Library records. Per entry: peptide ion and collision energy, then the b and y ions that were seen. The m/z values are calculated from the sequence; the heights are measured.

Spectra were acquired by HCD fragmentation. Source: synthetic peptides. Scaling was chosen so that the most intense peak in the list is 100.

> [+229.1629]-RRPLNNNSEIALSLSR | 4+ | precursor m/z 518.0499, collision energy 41
175.119 ; intensité 22 "y(1)"
262.151 ; intensité 11 "y(2)"
271.690 ; intensité 1 "b(2)++"
327.537 ; intensité 1 "b(6)+++"
365.551 ; intensité 11 "b(7)+++"
375.235 ; intensité 12 "y(3)"
386.271 ; intensité 3 "b(1)"
394.562 ; intensité 8 "b(8)+++"
433.780 ; intensité 3 "b(5)++"
437.576 ; intensité 8 "b(9)+++"
462.267 ; intensité 65 "y(4)"
490.801 ; intensité 12 "b(6)++"
542.372 ; intensité 2 "b(2)"
547.823 ; intensité 21 "b(7)++"
575.351 ; intensité 36 "y(5)"
591.339 ; intensité 18 "b(8)++"
646.388 ; intensité 34 "y(6)"
655.860 ; intensité 100 "b(9)++"
712.402 ; intensité 14 "b(10)++"
747.921 ; intensité 6 "b(11)++"
759.472 ; intensité 8 "y(7)"
888.515 ; intensité 1 "y(8)"

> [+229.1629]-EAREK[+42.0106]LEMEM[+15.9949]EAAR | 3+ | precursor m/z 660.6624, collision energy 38
175.119 ; intensité 100 "y(1)"
246.156 ; intensité 8 "y(2)"
293.679 ; intensité 17 "b(3)++"
317.193 ; intensité 60 "y(3)"
358.200 ; intensité 12 "b(4)++"
359.213 ; intensité 26 "b(1)"
430.250 ; intensité 9 "b(2)"
443.253 ; intensité 20 "b(5)++"
446.236 ; intensité 20 "y(4)"
499.795 ; intensité 10 "b(6)++"
564.317 ; intensité 68 "b(7)++"
629.837 ; intensité 51 "b(8)++"
694.358 ; intensité 90 "b(9)++"
715.394 ; intensité 58 "b(4)"
767.876 ; intensité 11 "b(10)++"
832.397 ; intensité 10 "b(11)++"
853.354 ; intensité 6 "y(7)"

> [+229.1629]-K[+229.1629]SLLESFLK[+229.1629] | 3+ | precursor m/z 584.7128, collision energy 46
294.218 ; intensité 26 "b(1)++"
337.734 ; intensité 95 "b(2)++"
376.276 ; intensité 100 "y(1)"
394.276 ; intensité 89 "b(3)++"
450.818 ; intensité 41 "b(4)++"
489.360 ; intensité 53 "y(2)"
515.339 ; intensité 67 "b(5)++"
558.855 ; intensité 38 "b(6)++"
587.428 ; intensité 18 "b(1)"
636.428 ; intensité 18 "y(3)"
674.460 ; intensité 15 "b(2)"
723.460 ; intensité 26 "y(4)"
787.544 ; intensité 13 "b(3)"
852.503 ; intensité 14 "y(5)"
900.628 ; intensité 8 "b(4)"
965.587 ; intensité 7 "y(6)"
1029.671 ; intensité 10 "b(5)"
1078.671 ; intensité 5 "y(7)"
1116.703 ; intensité 7 "b(6)"
1165.703 ; intensité 4 "y(8)"
1263.771 ; intensité 2 "b(7)"

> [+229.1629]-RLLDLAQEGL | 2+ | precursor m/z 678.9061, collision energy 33
132.102 ; intensité 8 "y(1)"
189.123 ; intensité 13 "y(2)"
318.166 ; intensité 4 "y(3)"
386.271 ; intensité 4 "b(1)"
420.779 ; intensité 8 "b(5)++"
446.225 ; intensité 5 "y(4)"
456.297 ; intensité 14 "b(6)++"
499.355 ; intensité 1 "b(2)"
517.262 ; intensité 2 "y(5)"
520.327 ; intensité 60 "b(7)++"
584.848 ; intensité 100 "b(8)++"
612.439 ; intensité 5 "b(3)"
613.359 ; intensité 55 "b(9)++"
630.346 ; intensité 4 "y(6)"
727.466 ; intensité 24 "b(4)"
840.550 ; intensité 7 "b(5)"
911.588 ; intensité 16 "b(6)"
1039.646 ; intensité 13 "b(7)"
1168.689 ; intensité 4 "b(8)"
1225.710 ; intensité 3 "b(9)"

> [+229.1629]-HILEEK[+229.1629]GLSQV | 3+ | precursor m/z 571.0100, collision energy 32
118.086 ; intensité 17 "y(1)"
184.118 ; intensité 2 "b(1)++"
240.660 ; intensité 12 "b(2)++"
246.145 ; intensité 26 "y(2)"
297.202 ; intensité 29 "b(3)++"
333.177 ; intensité 26 "y(3)"
361.724 ; intensité 38 "b(4)++"
367.229 ; intensité 74 "b(1)"
426.245 ; intensité 19 "b(5)++"
480.313 ; intensité 83 "b(2)"
593.397 ; intensité 26 "b(3)"
604.874 ; intensité 69 "b(6)++"
633.385 ; intensité 100 "b(7)++"
689.927 ; intensité 93 "b(8)++"
722.440 ; intensité 14 "b(4)"
733.443 ; intensité 52 "b(9)++"
797.472 ; intensité 14 "b(10)++"
851.482 ; intensité 5 "b(5)"
989.583 ; intensité 2 "y(7)"
1118.625 ; intensité 2 "y(8)"

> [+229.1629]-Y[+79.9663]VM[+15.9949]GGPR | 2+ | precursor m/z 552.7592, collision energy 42
175.119 ; intensité 88 "y(1)"
272.172 ; intensité 64 "y(2)"
329.193 ; intensité 51 "y(3)"
386.215 ; intensité 68 "y(4)"
473.200 ; intensité 100 "b(1)"
572.268 ; intensité 70 "b(2)"
719.304 ; intensité 5 "b(3)"
776.325 ; intensité 7 "b(4)"
833.347 ; intensité 16 "b(5)"
930.399 ; intensité 4 "b(6)"

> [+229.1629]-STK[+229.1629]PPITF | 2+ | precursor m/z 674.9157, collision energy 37
166.086 ; intensité 5 "y(1)"
267.134 ; intensité 10 "y(2)"
317.202 ; intensité 15 "b(1)"
418.250 ; intensité 13 "b(2)"
436.784 ; intensité 29 "b(4)++"
477.271 ; intensité 10 "y(4)"
485.310 ; intensité 6 "b(5)++"
541.852 ; intensité 76 "b(6)++"
574.324 ; intensité 100 "y(5)"
592.376 ; intensité 31 "b(7)++"
775.508 ; intensité 26 "b(3)"
872.561 ; intensité 1 "b(4)"
931.581 ; intensité 5 "y(6)"
1032.629 ; intensité 3 "y(7)"
1082.697 ; intensité 2 "b(6)"

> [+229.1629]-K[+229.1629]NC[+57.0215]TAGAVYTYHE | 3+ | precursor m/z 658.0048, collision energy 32
148.060 ; intensité 4 "y(1)"
285.119 ; intensité 75 "y(2)"
294.218 ; intensité 3 "b(1)++"
351.239 ; intensité 2 "b(2)++"
431.254 ; intensité 3 "b(3)++"
448.183 ; intensité 11 "y(3)"
481.778 ; intensité 8 "b(4)++"
517.297 ; intensité 10 "b(5)++"
545.808 ; intensité 16 "b(6)++"
549.230 ; intensité 4 "y(4)"
581.326 ; intensité 72 "b(7)++"
587.428 ; intensité 3 "b(1)"
630.860 ; intensité 100 "b(8)++"
712.392 ; intensité 57 "b(9)++"
762.916 ; intensité 58 "b(10)++"
844.448 ; intensité 10 "b(11)++"
1161.645 ; intensité 2 "b(7)"
1260.714 ; intensité 2 "b(8)"

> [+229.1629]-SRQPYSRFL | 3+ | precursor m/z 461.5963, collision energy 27
237.155 ; intensité 100 "b(2)++"
301.185 ; intensité 75 "b(3)++"
391.713 ; intensité 50 "y(6)++"
473.303 ; intensité 50 "b(2)"
522.303 ; intensité 75 "y(4)"
685.367 ; intensité 25 "y(5)"
782.420 ; intensité 75 "y(6)"